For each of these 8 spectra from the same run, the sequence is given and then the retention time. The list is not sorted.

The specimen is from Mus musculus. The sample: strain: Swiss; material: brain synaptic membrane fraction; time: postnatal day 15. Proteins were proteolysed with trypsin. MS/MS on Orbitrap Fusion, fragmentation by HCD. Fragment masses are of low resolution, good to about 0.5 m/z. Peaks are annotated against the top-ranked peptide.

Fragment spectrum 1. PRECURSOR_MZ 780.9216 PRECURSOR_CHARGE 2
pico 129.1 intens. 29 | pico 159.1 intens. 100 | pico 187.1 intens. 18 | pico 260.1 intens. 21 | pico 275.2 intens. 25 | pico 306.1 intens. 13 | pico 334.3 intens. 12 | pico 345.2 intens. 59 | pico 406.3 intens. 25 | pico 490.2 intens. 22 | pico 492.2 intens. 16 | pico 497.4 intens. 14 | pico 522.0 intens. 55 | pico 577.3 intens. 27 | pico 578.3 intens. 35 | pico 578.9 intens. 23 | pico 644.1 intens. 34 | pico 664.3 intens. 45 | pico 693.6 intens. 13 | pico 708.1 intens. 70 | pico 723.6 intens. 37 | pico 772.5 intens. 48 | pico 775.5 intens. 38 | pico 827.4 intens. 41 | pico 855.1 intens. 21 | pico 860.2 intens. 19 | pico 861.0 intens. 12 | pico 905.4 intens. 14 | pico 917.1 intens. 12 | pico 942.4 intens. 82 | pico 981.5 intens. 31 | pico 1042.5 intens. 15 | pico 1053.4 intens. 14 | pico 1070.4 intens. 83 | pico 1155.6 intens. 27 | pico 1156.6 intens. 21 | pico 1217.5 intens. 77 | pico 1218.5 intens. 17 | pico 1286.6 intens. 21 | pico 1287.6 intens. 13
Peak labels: 129.1 [y1-H2O]; 275.2 [y2]; 406.3 [y3]; 522.0 [b8++]; 578.3 [b9++]; 644.1 [b10++]; 708.1 [b11++]; 723.6 [y11++]; 905.4 [b7]; 1042.5 [b8]; 1155.6 [b9]; 1156.6 [b9 M+1]; 1286.6 [b10]; 1287.6 [b10 M+1]
Hits:
- DFLRPFEHIMKK (0.99)
Retention time: 49.5 min

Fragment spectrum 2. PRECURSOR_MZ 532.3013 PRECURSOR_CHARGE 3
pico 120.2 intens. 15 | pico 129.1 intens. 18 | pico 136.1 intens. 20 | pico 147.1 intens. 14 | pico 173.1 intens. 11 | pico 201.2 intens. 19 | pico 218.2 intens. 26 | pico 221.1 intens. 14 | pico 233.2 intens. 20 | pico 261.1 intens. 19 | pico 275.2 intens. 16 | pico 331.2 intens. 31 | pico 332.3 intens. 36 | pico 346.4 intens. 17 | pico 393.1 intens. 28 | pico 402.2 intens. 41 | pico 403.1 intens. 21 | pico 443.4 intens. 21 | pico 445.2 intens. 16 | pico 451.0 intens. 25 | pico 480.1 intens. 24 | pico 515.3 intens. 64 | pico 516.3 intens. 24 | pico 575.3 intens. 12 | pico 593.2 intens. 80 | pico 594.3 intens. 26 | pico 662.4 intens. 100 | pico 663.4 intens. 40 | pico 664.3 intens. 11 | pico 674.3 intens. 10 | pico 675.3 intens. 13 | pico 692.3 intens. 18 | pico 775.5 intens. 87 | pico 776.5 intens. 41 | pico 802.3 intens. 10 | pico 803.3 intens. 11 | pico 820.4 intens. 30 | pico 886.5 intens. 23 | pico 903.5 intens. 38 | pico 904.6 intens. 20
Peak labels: 129.1 [y1-H2O]; 136.1 [immonium Y]; 147.1 [y1]; 173.1 [a2]; 201.2 [b2]; 218.2 [y2]; 331.2 [y3]; 402.2 [y4]; 515.3 [y5]; 516.3 [y5 M+1]; 575.3 [b5-H2O]; 593.2 [b5]; 594.3 [b5 M+1]; 662.4 [y6]; 663.4 [y6 M+1]; 674.3 [b6-H2O]; 675.3 [b6-NH3]; 692.3 [b6]; 775.5 [y7]; 776.5 [y7 M+1]; 803.3 [b7-NH3]; 820.4 [b7]; 886.5 [y8-NH3]; 903.5 [y8]; 904.6 [y8 M+1]
Hits:
- LSYNDVQLFLAIAK (0.99)
Retention time: 101.9 min

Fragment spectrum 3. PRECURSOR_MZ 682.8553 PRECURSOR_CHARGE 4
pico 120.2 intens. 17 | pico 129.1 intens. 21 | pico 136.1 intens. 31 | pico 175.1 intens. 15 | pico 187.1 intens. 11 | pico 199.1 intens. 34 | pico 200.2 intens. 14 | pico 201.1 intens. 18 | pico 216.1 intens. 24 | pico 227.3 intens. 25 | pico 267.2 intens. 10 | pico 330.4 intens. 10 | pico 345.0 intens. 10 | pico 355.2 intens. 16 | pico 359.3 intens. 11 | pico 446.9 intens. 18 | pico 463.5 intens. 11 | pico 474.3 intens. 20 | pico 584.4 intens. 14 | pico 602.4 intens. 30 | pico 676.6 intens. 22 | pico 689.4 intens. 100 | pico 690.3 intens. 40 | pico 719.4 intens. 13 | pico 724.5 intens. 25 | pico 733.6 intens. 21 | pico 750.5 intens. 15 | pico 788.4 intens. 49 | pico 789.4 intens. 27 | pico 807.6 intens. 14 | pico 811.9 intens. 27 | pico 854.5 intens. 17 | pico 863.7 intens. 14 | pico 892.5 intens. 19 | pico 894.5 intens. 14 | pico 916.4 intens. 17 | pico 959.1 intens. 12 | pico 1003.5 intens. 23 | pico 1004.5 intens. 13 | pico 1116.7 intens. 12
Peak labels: 120.2 [immonium F]; 175.1 [y1]; 199.1 [a2]; 227.3 [b2]; 355.2 [b3]; 359.3 [y3]; 474.3 [y4]; 584.4 [y5-H2O or a6]; 602.4 [y5]; 689.4 [y6]; 690.3 [y6 M+1]; 724.5 [b13-H2O++]; 733.6 [b13++]; 788.4 [y7]; 789.4 [y7 M+1]; 854.5 [b15-H2O++]; 863.7 [b15++]; 916.4 [y8]; 1003.5 [y9]; 1004.5 [y9 M+1]; 1116.7 [y10 or y19++]
Hits:
- LLQAADSFKDQTFFLSQVSQDALR (0.99)
Retention time: 91.4 min

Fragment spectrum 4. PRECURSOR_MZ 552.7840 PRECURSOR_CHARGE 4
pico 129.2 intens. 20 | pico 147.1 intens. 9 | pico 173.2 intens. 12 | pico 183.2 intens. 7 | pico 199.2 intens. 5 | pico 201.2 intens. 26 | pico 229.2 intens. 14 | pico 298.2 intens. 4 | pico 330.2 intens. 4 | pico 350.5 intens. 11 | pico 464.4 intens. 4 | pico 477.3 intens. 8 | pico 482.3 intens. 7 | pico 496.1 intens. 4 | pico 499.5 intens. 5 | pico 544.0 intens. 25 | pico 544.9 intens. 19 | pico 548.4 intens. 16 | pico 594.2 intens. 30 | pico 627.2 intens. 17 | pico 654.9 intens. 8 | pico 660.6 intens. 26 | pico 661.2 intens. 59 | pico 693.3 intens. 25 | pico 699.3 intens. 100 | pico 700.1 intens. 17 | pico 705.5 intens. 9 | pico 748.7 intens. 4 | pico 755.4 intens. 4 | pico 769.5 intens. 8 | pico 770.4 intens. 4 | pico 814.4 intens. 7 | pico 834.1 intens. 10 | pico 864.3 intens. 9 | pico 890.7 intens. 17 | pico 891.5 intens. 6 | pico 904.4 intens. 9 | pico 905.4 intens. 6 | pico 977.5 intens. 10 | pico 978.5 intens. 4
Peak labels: 129.2 [y1-H2O]; 147.1 [y1]; 201.2 [a2 or y2-NH3]; 229.2 [b2]; 330.2 [b3]; 350.5 [y6++]; 464.4 [y8++]; 548.4 [precursor-H2O++++]; 594.2 [y15+++ or y5-H2O]; 627.2 [y16+++]; 699.3 [y6]; 700.1 [y6 M+1]; 705.5 [y12++]; 755.4 [b13++]; 769.5 [y13++]; 814.4 [y7]; 834.1 [y14++]; 890.7 [y15++]
Hits:
- LDTVLEKSEEHIDSKEHAK (0.99)
Retention time: 24.0 min

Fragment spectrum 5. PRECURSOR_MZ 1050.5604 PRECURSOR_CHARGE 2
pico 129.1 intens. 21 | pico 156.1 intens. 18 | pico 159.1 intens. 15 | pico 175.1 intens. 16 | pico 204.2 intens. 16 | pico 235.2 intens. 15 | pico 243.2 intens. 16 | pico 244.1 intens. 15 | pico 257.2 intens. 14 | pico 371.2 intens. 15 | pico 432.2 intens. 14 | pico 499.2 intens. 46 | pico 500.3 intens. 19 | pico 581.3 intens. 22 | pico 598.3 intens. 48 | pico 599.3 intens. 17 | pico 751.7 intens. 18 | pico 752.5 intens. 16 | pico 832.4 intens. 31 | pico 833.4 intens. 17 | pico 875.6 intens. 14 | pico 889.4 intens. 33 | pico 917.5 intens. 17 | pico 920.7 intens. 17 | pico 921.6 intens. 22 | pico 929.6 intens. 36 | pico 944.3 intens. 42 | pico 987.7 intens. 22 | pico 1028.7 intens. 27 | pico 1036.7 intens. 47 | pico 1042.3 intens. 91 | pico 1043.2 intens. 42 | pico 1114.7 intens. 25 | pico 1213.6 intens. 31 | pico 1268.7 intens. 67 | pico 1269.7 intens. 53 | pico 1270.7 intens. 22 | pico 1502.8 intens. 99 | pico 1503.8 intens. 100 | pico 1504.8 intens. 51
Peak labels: 159.1 [immonium W]; 175.1 [y1]; 243.2 [b2]; 371.2 [b3]; 499.2 [b4]; 500.3 [b4 M+1]; 581.3 [b5-NH3]; 598.3 [b5]; 832.4 [b7]; 833.4 [b7 M+1]; 920.7 [y17-H2O++]; 929.6 [y17++ or b8]; 987.7 [y9]; 1268.7 [y12]; 1269.7 [y12 M+1]; 1502.8 [y14]; 1503.8 [y14 M+1]
Hits:
- NQQQVPHPAISGNIWAALR (0.99)
Retention time: 66.3 min

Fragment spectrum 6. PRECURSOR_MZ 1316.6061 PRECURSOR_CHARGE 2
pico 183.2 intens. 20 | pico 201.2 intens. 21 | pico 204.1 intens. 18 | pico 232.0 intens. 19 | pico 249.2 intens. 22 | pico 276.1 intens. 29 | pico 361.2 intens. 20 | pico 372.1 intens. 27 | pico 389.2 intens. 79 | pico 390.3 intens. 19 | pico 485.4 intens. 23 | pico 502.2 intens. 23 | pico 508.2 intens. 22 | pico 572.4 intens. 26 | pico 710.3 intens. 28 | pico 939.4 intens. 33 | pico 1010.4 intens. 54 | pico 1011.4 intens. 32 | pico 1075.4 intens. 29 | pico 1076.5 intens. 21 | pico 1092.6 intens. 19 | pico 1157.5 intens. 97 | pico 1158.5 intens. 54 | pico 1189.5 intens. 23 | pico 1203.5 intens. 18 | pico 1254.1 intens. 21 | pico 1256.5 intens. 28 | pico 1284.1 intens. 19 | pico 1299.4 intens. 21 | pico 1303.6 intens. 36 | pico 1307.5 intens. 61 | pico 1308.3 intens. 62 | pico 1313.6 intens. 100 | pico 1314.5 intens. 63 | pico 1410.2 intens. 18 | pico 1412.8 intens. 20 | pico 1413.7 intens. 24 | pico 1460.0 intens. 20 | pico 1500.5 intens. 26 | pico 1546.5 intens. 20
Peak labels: 232.0 [y2]; 276.1 [b2]; 361.2 [y3 or a3]; 372.1 [b3-NH3]; 389.2 [b3]; 390.3 [b3 M+1]; 485.4 [b4-NH3]; 502.2 [b4]; 508.2 [y4]; 572.4 [b5-NH3]; 710.3 [y6]; 939.4 [y8]; 1010.4 [y9]; 1011.4 [y9 M+1]; 1075.4 [b9-NH3]; 1076.5 [b9-NH3 M+1]; 1092.6 [b9]; 1157.5 [y10]; 1158.5 [y10 M+1]; 1203.5 [b10-NH3]; 1256.5 [y11]; 1307.5 [precursor-H2O++]; 1313.6 [y12]; 1314.5 [y12 M+1]; 1412.8 [y13]
Hits:
- QFLISMENEQVGVFANDSDFEGR (0.99)
Retention time: 95.0 min

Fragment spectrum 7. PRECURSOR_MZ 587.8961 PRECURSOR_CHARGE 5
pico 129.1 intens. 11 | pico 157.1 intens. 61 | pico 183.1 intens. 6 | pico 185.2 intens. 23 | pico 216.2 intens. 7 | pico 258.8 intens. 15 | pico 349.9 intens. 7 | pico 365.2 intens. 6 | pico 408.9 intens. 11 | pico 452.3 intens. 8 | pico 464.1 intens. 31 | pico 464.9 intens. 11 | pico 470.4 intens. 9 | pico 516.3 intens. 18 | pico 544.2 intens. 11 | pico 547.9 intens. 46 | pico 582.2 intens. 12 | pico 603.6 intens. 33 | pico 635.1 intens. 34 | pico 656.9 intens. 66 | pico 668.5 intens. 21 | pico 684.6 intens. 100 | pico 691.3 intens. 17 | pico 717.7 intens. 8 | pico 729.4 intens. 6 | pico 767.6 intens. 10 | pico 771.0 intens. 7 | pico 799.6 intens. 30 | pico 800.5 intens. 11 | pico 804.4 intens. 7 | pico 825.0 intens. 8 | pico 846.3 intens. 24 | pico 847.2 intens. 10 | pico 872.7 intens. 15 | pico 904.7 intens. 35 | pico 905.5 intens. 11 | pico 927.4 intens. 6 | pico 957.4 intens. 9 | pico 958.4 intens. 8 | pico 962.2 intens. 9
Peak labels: 157.1 [a2 or y1-H2O]; 185.2 [b2]; 258.8 [y4++]; 516.3 [y4]; 603.6 [y14+++]; 635.1 [b16+++]; 771.0 [y18+++]; 799.6 [y12++]; 846.3 [y20+++]; 904.7 [y14++]; 962.2 [y15++]
Hits:
- ALQSPEHHIDPIYEDRVYQKPPM(ox)R (0.99)
Retention time: 34.5 min

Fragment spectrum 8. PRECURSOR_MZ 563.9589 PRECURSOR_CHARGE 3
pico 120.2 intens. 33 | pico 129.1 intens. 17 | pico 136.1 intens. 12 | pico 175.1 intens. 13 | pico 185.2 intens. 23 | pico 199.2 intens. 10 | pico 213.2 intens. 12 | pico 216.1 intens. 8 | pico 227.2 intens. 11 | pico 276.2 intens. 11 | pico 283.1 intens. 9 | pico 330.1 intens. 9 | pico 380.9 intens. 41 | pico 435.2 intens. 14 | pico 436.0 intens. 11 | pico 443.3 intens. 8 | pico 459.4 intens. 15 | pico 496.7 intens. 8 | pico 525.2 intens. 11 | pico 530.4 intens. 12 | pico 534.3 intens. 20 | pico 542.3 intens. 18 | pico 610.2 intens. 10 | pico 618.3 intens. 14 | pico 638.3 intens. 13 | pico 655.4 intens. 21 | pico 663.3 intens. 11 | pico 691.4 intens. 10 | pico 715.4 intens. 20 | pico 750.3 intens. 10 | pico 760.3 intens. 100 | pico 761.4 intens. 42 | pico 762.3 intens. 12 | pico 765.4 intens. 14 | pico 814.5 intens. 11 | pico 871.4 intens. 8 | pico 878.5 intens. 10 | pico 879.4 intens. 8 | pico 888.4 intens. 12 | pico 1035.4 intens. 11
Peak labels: 120.2 [immonium F]; 175.1 [y1]; 185.2 [a2]; 213.2 [b2]; 380.9 [y6++]; 435.2 [y3]; 525.2 [b5-NH3]; 534.3 [y4]; 542.3 [b5]; 638.3 [b6-NH3]; 655.4 [b6]; 663.3 [y5]; 760.3 [y6]; 761.4 [y6 M+1]; 871.4 [y7-NH3]; 888.4 [y7]; 1035.4 [y8]
Hits:
- LVTNNIFQPEVMER (0.99)
Retention time: 69.2 min